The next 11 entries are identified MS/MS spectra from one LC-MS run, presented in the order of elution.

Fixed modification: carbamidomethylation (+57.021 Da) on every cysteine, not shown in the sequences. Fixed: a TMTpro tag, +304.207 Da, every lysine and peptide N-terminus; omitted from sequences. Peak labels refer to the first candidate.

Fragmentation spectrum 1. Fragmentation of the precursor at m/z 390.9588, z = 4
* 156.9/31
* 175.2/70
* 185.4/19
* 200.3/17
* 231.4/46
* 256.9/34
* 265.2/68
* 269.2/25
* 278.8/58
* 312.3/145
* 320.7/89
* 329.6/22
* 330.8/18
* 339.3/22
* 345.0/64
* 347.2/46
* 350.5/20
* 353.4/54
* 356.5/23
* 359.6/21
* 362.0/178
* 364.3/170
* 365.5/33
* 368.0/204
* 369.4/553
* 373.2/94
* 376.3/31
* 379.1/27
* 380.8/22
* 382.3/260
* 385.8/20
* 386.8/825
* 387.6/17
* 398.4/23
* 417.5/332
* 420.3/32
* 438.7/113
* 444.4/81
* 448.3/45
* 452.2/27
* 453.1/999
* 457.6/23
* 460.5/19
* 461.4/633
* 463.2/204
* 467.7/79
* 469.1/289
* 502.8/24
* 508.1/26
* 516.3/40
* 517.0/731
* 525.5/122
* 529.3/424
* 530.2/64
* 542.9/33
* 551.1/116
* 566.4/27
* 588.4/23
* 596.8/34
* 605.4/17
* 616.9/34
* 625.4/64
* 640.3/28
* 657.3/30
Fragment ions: 175.2 = y1 +R; 312.3 = y2 +H; 369.4 = y3 +G; 529.3 = y4 +C; 657.3 = y5 +Q; 551.1 = y9²⁺; 461.4 = b1 +R; 417.5 = b4²⁺ +PFQ; 453.1 = b5²⁺ +A; 517.0 = b6²⁺ +Q; 596.8 = b7²⁺ +C; 625.4 = b8²⁺ +G; 463.2 = b9³⁺ +H; 386.8 = prec-H2O⁴⁺; 530.2 = y4 13C
Assignment: RPFQAQCGHR - firm, 99%
Mods: only the fixed ones
Formula: C60[13C]7H106N22[15N]2O17S
Matched intensity: 65%
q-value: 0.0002
Precursor neutral mass: 1559.806 Da

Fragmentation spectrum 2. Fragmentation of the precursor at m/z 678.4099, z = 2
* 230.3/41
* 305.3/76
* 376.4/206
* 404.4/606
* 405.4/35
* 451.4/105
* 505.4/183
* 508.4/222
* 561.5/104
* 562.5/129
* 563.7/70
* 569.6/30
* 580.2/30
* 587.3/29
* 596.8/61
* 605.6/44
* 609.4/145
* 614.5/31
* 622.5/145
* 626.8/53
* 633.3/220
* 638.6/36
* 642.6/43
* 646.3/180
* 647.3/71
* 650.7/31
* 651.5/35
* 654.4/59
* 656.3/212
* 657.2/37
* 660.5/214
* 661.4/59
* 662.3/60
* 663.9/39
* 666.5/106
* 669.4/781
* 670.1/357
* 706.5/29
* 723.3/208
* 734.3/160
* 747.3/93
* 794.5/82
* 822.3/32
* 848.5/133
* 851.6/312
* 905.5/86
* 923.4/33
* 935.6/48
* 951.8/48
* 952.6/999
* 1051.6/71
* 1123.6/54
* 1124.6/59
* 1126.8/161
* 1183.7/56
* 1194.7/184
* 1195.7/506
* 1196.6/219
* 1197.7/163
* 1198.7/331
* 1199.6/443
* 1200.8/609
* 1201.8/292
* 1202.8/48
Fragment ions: 451.4 = y1 +K; 508.4 = y2 +G; 609.4 = y3 +T; 723.3 = y4 +N; 794.5 = y5 +A; 851.6 = y6 +G; 952.6 = y7 +T; 404.4 = b1 +V; 505.4 = b2 +T; 562.5 = b3 +G; 633.3 = b4 +A; 848.5 = b6 +NT; 905.5 = b7 +G; 706.5 = y4-NH3; 935.6 = y7-NH3; 376.4 = a1; 669.4 = prec-H2O²⁺; 405.4 = b1 13C
Assignment: VTGANTGK - firm, 99%
Mods: only the fixed ones
Formula: C46[13C]14H104N12[15N]4O18
Matched intensity: 44%
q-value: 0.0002
Precursor neutral mass: 1354.805 Da

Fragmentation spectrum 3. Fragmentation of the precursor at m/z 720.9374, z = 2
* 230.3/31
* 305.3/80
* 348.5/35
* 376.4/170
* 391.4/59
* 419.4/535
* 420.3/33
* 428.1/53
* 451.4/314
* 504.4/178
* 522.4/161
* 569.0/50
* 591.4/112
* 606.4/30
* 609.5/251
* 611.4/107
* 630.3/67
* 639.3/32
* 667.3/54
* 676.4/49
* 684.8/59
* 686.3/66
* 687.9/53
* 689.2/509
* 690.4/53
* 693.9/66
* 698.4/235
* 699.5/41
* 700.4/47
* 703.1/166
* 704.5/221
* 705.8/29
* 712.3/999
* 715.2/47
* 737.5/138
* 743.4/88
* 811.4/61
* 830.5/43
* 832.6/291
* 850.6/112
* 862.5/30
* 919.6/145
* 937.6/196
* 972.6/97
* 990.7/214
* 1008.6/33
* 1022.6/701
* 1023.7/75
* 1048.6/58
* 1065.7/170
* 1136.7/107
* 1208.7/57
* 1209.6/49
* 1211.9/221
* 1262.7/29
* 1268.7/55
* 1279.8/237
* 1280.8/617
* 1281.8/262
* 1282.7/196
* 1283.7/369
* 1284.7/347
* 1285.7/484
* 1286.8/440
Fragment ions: 451.4 = y1 +K; 522.4 = y2 +A; 609.5 = y3 +S; 737.5 = y4 +Q; 850.6 = y5 +L; 937.6 = y6 +S; 1065.7 = y7 +Q; 376.4 = b1 +A; 504.4 = b2 +Q; 591.4 = b3 +S; 704.5 = b4 +L; 919.6 = b6 +QS; 990.7 = b7 +A; 972.6 = b7-H2O; 348.5 = a1; 676.4 = a4; 832.6 = b5 or y5-H2O; 712.3 = prec-H2O²⁺
Assignment: AQSLQSAK - firm, 99%
Mods: only the fixed ones
Formula: C50[13C]14H111N13[15N]4O19
Matched intensity: 35%
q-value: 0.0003
Precursor neutral mass: 1439.860 Da

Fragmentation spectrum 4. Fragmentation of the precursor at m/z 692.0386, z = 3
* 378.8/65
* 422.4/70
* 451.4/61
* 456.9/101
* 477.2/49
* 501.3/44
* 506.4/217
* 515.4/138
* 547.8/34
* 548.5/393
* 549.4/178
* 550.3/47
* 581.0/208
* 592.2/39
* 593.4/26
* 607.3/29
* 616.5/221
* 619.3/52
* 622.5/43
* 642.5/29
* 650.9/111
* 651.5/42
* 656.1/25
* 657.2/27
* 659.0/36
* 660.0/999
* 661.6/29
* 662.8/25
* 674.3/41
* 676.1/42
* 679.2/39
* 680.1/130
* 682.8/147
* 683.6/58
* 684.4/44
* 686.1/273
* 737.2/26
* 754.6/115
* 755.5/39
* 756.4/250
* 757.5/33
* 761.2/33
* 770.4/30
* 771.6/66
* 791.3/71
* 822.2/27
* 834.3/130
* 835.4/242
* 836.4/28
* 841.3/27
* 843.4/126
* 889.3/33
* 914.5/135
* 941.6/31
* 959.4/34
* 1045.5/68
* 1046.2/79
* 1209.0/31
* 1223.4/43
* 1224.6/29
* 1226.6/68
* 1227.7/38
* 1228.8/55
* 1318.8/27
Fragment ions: 914.5 = y10; 1045.5 = y11 +M; 506.4 = b2 +SN; 619.3 = b3 +I; 515.4 = b7²⁺; 581.0 = b8²⁺ +M; 548.5 = b14³⁺; 456.9 = b6-H2O²⁺; 616.5 = y13²⁺ or b9²⁺; 650.9 = b10-H2O²⁺ or y14-H2O²⁺; 660.0 = y14²⁺ or b10²⁺; 756.4 = y8 or b4; 843.4 = y9 or b5; 686.1 = prec-H2O³⁺
Assignment: SNIHSSVMASPGGLSAVR - firm, 99%
Mods: only the fixed ones
Formula: C81[13C]7H149N25[15N]2O28S
Matched intensity: 55%
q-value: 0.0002
Precursor neutral mass: 2073.094 Da

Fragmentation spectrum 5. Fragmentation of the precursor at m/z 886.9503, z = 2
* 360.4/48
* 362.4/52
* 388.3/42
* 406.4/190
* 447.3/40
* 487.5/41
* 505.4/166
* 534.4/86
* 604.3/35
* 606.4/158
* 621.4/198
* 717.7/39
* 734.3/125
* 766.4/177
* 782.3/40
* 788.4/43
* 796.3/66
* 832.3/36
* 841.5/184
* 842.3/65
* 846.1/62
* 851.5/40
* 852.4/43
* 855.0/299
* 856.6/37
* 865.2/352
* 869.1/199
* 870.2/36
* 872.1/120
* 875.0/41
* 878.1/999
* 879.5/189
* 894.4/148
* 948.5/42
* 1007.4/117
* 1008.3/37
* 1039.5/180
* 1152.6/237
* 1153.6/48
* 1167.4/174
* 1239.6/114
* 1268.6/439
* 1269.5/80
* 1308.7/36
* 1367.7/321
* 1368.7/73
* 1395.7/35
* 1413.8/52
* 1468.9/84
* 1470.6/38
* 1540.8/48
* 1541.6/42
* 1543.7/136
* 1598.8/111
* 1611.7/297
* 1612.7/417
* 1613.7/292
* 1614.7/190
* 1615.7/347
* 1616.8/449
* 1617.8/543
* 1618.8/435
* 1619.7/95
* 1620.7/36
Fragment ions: 360.4 = y3 +GQR; 447.3 = y4 +S; 534.4 = y5 +S; 621.4 = y6 +S; 734.3 = y7 +L; 894.4 = y8 +C; 1007.4 = y9 +L; 1167.4 = y10 +C; 1268.6 = y11 +T; 1367.7 = y12 +V; 406.4 = b1 +T; 505.4 = b2 +V; 606.4 = b3 +T; 766.4 = b4 +C; 879.5 = b5 +L; 1039.5 = b6 +C; 1152.6 = b7 +L; 1239.6 = b8 +S; 1413.8 = b10 +SS; 1598.8 = b12 +GQ; 604.3 = y6-NH3; 487.5 = b2-H2O; 1308.7 = b9-H2O; 1395.7 = b10-H2O; 851.5 = a5; 878.1 = prec-H2O²⁺; 1008.3 = y9 13C; 1153.6 = b7 13C; 1269.5 = y11 13C; 1368.7 = y12 13C
Assignment: TVTCLCLSSSGQR - firm, 99%
Mods: only the fixed ones
Formula: C65[13C]7H126N20[15N]2O25S2
Matched intensity: 47%
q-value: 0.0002
Precursor neutral mass: 1771.886 Da

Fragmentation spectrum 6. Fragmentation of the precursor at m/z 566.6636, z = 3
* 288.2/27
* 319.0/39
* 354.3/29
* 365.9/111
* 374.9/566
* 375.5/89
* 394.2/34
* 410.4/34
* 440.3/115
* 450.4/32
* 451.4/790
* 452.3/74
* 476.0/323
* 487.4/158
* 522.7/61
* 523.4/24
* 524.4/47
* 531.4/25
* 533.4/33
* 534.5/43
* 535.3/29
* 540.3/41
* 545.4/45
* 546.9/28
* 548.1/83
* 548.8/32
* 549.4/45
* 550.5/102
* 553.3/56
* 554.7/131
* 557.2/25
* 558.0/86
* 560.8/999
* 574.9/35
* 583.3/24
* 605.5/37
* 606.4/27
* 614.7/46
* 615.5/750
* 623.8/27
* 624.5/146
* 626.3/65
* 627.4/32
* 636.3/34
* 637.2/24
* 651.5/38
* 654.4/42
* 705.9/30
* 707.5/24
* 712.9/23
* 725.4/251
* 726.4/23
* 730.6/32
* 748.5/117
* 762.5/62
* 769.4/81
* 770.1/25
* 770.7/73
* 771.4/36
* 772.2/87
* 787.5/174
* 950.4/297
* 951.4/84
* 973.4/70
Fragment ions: 451.4 = y1 +K; 550.5 = y2 +V; 651.5 = y3 +T; 748.5 = y4 +P; 374.9 = y4²⁺; 410.4 = y5²⁺ +A; 549.4 = b2 +ML; 636.3 = b3 +S; 440.3 = b5²⁺ +QD; 950.4 = b6 +A; 476.0 = b6²⁺; 624.5 = b9²⁺ +PTV; 531.4 = b2-H2O; 615.5 = b9-H2O²⁺; 560.8 = prec-H2O³⁺; 452.3 = y1 13C; 951.4 = b6 13C
Assignment: MLSQDAPTVK - firm, 99%
Mods: only the fixed ones
Formula: C62[13C]14H130N14[15N]4O22S
Matched intensity: 63%
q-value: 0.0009
Precursor neutral mass: 1696.969 Da

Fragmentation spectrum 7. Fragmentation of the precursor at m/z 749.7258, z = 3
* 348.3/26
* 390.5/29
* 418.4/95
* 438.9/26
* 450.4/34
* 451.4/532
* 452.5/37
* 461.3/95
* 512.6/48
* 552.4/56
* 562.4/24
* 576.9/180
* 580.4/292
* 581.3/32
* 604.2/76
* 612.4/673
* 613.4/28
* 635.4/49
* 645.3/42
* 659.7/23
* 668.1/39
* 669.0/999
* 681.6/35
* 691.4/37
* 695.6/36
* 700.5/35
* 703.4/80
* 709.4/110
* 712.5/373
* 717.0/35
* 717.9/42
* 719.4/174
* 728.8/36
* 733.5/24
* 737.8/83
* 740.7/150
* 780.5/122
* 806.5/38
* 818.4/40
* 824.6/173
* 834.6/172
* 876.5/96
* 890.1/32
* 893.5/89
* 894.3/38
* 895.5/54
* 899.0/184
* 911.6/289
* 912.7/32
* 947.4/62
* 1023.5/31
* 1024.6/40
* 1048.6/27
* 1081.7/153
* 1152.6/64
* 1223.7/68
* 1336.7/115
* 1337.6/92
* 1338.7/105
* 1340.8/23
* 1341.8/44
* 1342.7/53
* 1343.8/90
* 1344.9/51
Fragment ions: 451.4 = y1 +K; 580.4 = y2 +E; 709.4 = y3 +E; 824.6 = y4 +D; 911.6 = y5 +S; 1024.6 = y6 +I; 635.4 = b3 +DSQ; 876.5 = b5 +LQ; 1023.5 = b6 +F; 1152.6 = b7 +E; 576.9 = b7²⁺; 1223.7 = b8 +A; 612.4 = b8²⁺; 1336.7 = b9 +I; 669.0 = b9²⁺; 712.5 = b10²⁺ +S; 834.6 = b12²⁺ +DE; 899.0 = b13²⁺ +E; 562.4 = y2-H2O; 691.4 = y3-H2O; 893.5 = y5-H2O; 703.4 = b10-H2O²⁺; 452.5 = y1 13C; 581.3 = y2 13C; 894.3 = y5-H2O 13C; 912.7 = y5 13C; 1337.6 = b9 13C
Assignment: DSQLQFEAISDEEK - firm, 99%
Mods: only the fixed ones
Formula: C85[13C]14H157N19[15N]4O35
Matched intensity: 69%
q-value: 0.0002
Precursor neutral mass: 2246.156 Da

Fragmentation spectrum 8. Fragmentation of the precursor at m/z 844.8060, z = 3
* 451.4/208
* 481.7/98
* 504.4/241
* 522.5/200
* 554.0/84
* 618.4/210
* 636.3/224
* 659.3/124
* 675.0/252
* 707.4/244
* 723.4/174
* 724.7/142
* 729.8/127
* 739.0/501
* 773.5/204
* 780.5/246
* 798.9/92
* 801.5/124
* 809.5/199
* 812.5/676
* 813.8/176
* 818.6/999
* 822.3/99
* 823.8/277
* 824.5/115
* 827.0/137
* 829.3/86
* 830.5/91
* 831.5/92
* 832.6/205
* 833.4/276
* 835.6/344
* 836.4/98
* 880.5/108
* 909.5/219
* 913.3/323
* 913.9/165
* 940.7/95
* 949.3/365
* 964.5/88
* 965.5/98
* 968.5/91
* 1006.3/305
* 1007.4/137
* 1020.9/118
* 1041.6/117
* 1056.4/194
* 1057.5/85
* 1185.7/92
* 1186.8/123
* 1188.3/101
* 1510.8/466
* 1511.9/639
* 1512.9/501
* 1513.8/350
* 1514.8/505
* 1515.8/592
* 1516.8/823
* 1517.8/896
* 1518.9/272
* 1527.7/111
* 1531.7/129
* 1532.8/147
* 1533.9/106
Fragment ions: 451.4 = y1 +K; 522.5 = y2 +A; 636.3 = y3 +N; 707.4 = y4 +A; 822.3 = y5 +D; 909.5 = y6 +S; 1056.4 = y7 +F; 880.5 = y13²⁺; 659.3 = b3 +QLI; 773.5 = b4 +N; 554.0 = b7²⁺ +PHV; 675.0 = b9²⁺ +EL; 739.0 = b10²⁺ +Q; 812.5 = b11²⁺ +F; 913.3 = b13²⁺ +SD; 949.3 = b14²⁺ +A; 1006.3 = b15²⁺ +N; 504.4 = b6²⁺ or y2-H2O; 618.4 = b8²⁺ or y3-H2O; 1041.6 = b16²⁺ or y16-H2O²⁺; 1057.5 = y7 13C
Assignment: QLINPHVELQFSDANAK - firm, 99%
Mods: only the fixed ones
Formula: C101[13C]14H184N26[15N]4O33
Matched intensity: 32%
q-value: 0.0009
Precursor neutral mass: 2531.396 Da

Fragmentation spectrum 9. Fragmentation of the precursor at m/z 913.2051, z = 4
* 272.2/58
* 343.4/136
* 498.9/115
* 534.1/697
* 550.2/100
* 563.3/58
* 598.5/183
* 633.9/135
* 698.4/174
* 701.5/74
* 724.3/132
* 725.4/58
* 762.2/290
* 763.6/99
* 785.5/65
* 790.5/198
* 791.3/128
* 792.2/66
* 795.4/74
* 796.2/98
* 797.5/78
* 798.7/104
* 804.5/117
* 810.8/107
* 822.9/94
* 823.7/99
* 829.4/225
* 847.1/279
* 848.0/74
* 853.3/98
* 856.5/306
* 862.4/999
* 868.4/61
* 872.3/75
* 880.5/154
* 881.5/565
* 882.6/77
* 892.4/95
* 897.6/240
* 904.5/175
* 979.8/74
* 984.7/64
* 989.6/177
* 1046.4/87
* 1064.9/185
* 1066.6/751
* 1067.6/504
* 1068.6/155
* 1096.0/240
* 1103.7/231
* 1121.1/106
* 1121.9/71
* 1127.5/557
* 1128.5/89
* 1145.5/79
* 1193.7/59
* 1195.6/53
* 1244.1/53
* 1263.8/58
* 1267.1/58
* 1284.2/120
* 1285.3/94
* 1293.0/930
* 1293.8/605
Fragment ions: 272.2 = y2 +PR; 343.4 = y3 +A; 698.4 = y6 +QNL; 797.5 = y7 +V; 868.4 = y8 +A; 1066.6 = y10 +PT; 534.1 = y10²⁺; 979.8 = y19²⁺; 1064.9 = y21²⁺ +GL; 1263.8 = y25²⁺; 1195.6 = b10; 598.5 = b10²⁺; 847.1 = b15²⁺; 897.6 = b16²⁺ +T; 1293.0 = b24²⁺; 989.6 = b18-H2O²⁺
Assignment: LAMDFGGAGAAQQGLTDSCQSGGVPTAVQNLAPR - good, 90%
Mods: only the fixed ones
Formula: C147[13C]7H250N44[15N]2O52S2
Matched intensity: 33%
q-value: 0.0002
Precursor neutral mass: 3648.791 Da

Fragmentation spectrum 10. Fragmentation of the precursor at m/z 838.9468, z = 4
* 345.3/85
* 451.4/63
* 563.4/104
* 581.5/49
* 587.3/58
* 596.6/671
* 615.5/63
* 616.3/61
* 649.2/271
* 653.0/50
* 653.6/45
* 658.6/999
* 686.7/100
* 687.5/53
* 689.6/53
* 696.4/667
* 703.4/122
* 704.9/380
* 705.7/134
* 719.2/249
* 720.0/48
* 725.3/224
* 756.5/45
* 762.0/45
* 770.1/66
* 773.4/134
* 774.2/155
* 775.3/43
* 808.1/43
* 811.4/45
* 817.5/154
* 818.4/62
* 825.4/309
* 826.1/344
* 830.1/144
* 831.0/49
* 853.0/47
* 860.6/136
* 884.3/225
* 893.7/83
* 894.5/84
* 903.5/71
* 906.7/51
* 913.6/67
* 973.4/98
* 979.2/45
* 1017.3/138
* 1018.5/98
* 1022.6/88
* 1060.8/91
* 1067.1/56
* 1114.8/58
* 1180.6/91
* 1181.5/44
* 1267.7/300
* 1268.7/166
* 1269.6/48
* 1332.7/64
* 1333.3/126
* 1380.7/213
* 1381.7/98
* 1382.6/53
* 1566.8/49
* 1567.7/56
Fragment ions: 703.4 = y6; 774.2 = y7 +A; 903.5 = y8 +E; 1017.3 = y9 +N; 1180.6 = y10 +Y; 1267.7 = y11 +S; 1380.7 = y12 +I; 1566.8 = y13 +W; 973.4 = y16²⁺ +LQH; 649.2 = y16³⁺; 1114.8 = y19²⁺ +PAD; 1332.7 = y23²⁺; 689.6 = b3 +RVE; 345.3 = b3²⁺; 563.4 = b7²⁺; 704.9 = b10²⁺ +PAD; 825.4 = b12²⁺ +LQ; 894.5 = b13²⁺ +H; 596.6 = b13³⁺; 658.6 = b14³⁺ +W; 696.4 = b15³⁺ +I; 725.3 = b16³⁺ +S; 817.5 = b18³⁺ +YN; 860.6 = b19³⁺ +E; 884.3 = b20³⁺ +A; 1022.6 = b24³⁺; 756.5 = y7-H2O; 775.3 = y7 13C; 1181.5 = y10 13C; 1268.7 = y11 13C; 1381.7 = y12 13C; 1567.7 = y13 13C
Assignment: RVEPPELPADLQHWISYNEASSQLLR - firm, 99%
Mods: only the fixed ones
Formula: C144[13C]7H235N39[15N]2O45
Matched intensity: 70%
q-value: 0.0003
Precursor neutral mass: 3351.758 Da

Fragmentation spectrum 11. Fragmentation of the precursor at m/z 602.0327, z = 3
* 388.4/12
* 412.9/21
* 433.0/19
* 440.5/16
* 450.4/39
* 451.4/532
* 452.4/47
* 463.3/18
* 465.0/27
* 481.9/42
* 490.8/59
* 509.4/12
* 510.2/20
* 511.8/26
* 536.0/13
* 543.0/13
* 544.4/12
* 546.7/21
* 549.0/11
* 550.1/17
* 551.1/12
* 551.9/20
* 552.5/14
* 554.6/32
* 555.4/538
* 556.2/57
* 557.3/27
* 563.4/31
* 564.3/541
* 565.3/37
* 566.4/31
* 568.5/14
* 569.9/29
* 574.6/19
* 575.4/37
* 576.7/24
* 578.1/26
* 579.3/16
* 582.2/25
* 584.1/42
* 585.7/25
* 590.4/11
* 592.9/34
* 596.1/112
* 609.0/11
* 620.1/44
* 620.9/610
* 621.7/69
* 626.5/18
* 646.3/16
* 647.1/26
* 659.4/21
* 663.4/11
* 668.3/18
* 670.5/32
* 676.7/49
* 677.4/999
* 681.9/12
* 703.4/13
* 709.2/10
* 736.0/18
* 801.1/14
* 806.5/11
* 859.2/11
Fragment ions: 451.4 = y1 +K; 564.3 = y2 +I; 677.4 = y3 +L; 620.9 = b9²⁺; 659.4 = y3-H2O; 555.4 = b8-H2O²⁺; 596.1 = prec-H2O³⁺; 452.4 = y1 13C; 565.3 = y2 13C
Assignment: GDLFAATFLIK - firm, 98%
Mods: only the fixed ones
Formula: C74[13C]14H140N14[15N]4O21
Matched intensity: 72%
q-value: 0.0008
Precursor neutral mass: 1803.076 Da

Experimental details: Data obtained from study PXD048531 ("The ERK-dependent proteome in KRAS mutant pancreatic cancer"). Origin (species): Homo sapiens. Urea lysis, reduction/alkylation, LysC/trypsin digestion, TMTpro 16-plex labelling, high-pH RP fractionation (24 proteome fractions; Fe-NTA then TiO2 phosphoenrichment), nanoLC C18 120 min on Orbitrap Fusion Lumos, SPS-MS3 for proteome, HCD MS2 for phosphoproteome. Proteins were digested with trypsin. Recorded with CID fragmentation (instrument: Orbitrap Fusion Lumos). Expect fragment mass errors of up to 0.5 m/z.